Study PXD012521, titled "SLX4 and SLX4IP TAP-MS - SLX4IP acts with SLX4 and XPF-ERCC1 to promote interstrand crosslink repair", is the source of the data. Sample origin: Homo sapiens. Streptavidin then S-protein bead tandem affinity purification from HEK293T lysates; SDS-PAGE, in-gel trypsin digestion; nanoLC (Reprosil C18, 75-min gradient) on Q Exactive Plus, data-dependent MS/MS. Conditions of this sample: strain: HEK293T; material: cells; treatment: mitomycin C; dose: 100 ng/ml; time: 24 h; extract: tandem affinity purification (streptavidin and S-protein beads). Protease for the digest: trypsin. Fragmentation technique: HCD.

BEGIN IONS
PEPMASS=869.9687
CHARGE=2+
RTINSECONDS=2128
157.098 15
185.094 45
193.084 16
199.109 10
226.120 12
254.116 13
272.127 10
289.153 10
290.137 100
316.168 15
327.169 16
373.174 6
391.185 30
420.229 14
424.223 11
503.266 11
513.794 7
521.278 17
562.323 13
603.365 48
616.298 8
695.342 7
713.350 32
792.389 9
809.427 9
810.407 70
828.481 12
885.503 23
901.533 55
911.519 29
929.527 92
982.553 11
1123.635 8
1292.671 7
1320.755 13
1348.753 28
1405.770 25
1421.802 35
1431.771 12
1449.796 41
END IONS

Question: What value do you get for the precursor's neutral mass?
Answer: That works out to 1737.923 Da: (m/z − 1.00728) × 2.

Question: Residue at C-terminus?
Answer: S, that is, serine.

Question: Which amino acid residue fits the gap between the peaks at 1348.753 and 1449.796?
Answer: Subtraction gives 101.043, which matches the residue mass of threonine (T) (101.048).

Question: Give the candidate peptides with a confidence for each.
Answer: FSVIRPQTPPPQTPSS, probability 99%

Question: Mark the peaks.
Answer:
- int PS-CO, 157.098
- int PS, 185.094
- y2, 193.084
- int TP, 199.109
- int PQ, 226.120
- y3-H2O, 272.127
- y3, 290.137
- b3-H2O, 316.168
- int PQT, 327.169
- y4-H2O, 373.174
- y4, 391.185
- int PPPQ, 420.229
- int PQTP, 424.223
- b9 2+, 513.794
- int PQTPP, 521.278
- b10 2+, 562.323
- b5, 603.365
- y6, 616.298
- y7-H2O, 695.342
- y7, 713.350
- y8-H2O, 792.389
- y8, 810.407
- b7, 828.481
- a8, 901.533
- b8-H2O, 911.519
- b8, 929.527
- b10, 1123.635
- y12, 1292.671
- a12, 1320.755
- b12, 1348.753
- a13, 1421.802
- b13, 1449.796

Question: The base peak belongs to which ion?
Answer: It is y3 at m/z 290.137: the last 3 residues (PSS), charge 1+.

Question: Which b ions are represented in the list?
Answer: b5, b7, b8, b9, b10, b12 and b13.

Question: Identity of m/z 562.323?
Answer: Peak at m/z 562.323, assigned b10 2+: the first 10 residues (FSVIRPQTPP), charge 2+.